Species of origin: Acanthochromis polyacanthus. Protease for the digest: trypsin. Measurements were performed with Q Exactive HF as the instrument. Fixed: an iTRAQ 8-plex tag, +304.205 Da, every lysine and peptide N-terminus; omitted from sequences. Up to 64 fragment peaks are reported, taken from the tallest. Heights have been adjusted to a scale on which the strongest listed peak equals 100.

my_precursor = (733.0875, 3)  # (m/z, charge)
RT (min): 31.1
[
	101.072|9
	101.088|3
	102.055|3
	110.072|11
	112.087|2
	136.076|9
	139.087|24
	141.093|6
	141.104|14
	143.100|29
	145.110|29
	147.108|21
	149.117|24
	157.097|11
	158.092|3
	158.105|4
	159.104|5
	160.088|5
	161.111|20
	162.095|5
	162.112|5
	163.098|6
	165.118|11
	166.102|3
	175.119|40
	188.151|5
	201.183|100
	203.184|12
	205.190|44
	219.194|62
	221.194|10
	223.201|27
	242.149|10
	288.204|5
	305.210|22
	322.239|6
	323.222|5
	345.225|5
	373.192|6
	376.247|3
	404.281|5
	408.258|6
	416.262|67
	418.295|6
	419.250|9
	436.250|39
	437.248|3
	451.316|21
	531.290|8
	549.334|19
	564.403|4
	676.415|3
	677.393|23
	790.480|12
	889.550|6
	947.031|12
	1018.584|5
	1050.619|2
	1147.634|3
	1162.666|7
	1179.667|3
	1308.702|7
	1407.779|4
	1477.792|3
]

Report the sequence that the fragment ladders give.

The precursor ion (m/z 733.0875, charge 3+) has a neutral mass of 2196.241 Da.

The y ladder begins at 19.018 (water plus a proton) and is read from the C-terminus:
y1 175.119: +156.101 = R
y2 288.204: +113.085 = L/I
y3 345.225: +57.021 = G
y4 416.262: +71.037 = A
y5 531.290: +115.028 = D
y7 1050.619: +519.329 = tentatively K(+304.21) + S, order unknown
y8 1179.667: +129.048 = E
y9 1308.702: +129.035 = E
y10 1407.779: +99.077 = V
From the final y ion to the whole peptide (MH+): 789.47 = a gap that this step does not resolve

b series (read from the N-terminus; start 1.007, a proton):
b1 436.250: +435.243 = M with the terminal +304.21
b2 549.334: +113.084 = L/I
b3 677.393: +128.059 = Q
b4 790.480: +113.087 = L/I
b5 889.550: +99.070 = V
b6 1018.584: +129.034 = E
b7 1147.634: +129.050 = E

What the steps support is MLQLVEE[519.329 Da]DAGLR; they leave the rest open. I and L are not distinguished.

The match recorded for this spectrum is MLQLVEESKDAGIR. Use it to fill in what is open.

- SK[iTRAQ8plex]: calculated 519.332, observed 519.329
Total: 2196.240 Da calculated, 2196.241 Da from the precursor.

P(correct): 99%
Peak identities:
mz,ion
101.072,Imm-Q
102.055,Imm-E
112.087,Imm-R-NH3
158.092,y1-NH3
175.119,y1
242.149,internal AGI
288.204,y2
305.210,whole tag
345.225,y3
408.258,a1
416.262,y4
436.250,b1
531.290,y5
549.334,b2
677.393,b3
790.480,b4
889.550,b5
1018.584,b6
1050.619,y7
1147.634,b7
1179.667,y8
1308.702,y9
1407.779,y10